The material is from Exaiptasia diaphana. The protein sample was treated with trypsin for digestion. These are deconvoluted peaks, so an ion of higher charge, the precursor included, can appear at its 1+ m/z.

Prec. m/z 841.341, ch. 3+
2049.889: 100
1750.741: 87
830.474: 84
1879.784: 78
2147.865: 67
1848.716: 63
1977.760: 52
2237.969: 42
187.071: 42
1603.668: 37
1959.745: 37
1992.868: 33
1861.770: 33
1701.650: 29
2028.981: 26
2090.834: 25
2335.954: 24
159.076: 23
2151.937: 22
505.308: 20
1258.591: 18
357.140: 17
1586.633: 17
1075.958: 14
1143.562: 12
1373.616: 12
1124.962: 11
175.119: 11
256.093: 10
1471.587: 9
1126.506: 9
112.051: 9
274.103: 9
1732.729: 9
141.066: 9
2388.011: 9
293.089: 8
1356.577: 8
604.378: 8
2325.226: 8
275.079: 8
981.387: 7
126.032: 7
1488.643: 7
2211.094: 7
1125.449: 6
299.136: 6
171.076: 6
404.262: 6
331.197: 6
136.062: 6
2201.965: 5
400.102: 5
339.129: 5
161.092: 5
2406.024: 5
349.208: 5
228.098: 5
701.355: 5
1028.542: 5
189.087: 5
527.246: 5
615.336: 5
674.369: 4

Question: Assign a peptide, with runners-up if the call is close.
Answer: {"GESTGLEFDDDDDS(+79.97)EPEVTTKR": "99%"}

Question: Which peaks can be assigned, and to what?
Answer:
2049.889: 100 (y18-H3PO4)
1750.741: 87 (y15-H3PO4)
830.474: 84 (y7)
1879.784: 78 (y16-H3PO4)
2147.865: 67 (y18)
1848.716: 63 (y15)
1977.760: 52 (y16)
2237.969: 42 (y20-H3PO4)
187.071: 42 (b2)
1603.668: 37 (y14-H3PO4)
1959.745: 37 (y16-H2O)
1992.868: 33 (y17-H3PO4)
1861.770: 33 (n/a)
1701.650: 29 (y14)
2028.981: 26 (n/a)
2090.834: 25 (y17)
2335.954: 24 (y20)
159.076: 23 (a2)
2151.937: 22 (n/a)
505.308: 20 (y4)
1258.591: 18 (y11-H3PO4)
357.140: 17 (b4-H2O)
1586.633: 17 (y13)
1075.958: 14 (n/a)
1143.562: 12 (y10-H3PO4)
1373.616: 12 (y12-H3PO4)
1124.962: 11 (y19 2+)
175.119: 11 (y1)
256.093: 10 (b3-H2O)
1471.587: 9 (y12)
1126.506: 9 (y9)
112.051: 9 (n/a)
274.103: 9 (b3)
1732.729: 9 (n/a)
141.066: 9 (n/a)
2388.011: 9 (n/a)
293.089: 8 (n/a)
1356.577: 8 (y11)
604.378: 8 (y5)
2325.226: 8 (n/a)
275.079: 8 (n/a)
981.387: 7 (n/a)
126.032: 7 (n/a)
1488.643: 7 (y13-H3PO4)
2211.094: 7 (n/a)
1125.449: 6 (n/a)
299.136: 6 (n/a)
171.076: 6 (int(ST-H2O))
404.262: 6 (y3)
331.197: 6 (int(TTK))
136.062: 6 (n/a)
2201.965: 5 (n/a)
400.102: 5 (n/a)
339.129: 5 (n/a)
161.092: 5 (int(ST-CO))
2406.024: 5 (n/a)
349.208: 5 (n/a)
228.098: 5 (n/a)
701.355: 5 (n/a)
1028.542: 5 (y9-H3PO4)
189.087: 5 (int(ST))
527.246: 5 (b6-H2O)
615.336: 5 (n/a)
674.369: 4 (n/a)

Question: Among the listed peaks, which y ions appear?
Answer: y1, y3, y4, y5, y7, y9, y11, y12, y13, y14, y15, y16, y17, y18, y19 and y20.

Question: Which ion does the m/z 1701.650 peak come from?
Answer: Identity of m/z 1701.650: y14 - the last 14 residues (DDDDDSEPEVTTKR), charge 1+.

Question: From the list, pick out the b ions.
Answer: b2 and b3.

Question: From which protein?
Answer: Uncharacterized protein (A0A913WWE5), residues 2793 to 2814.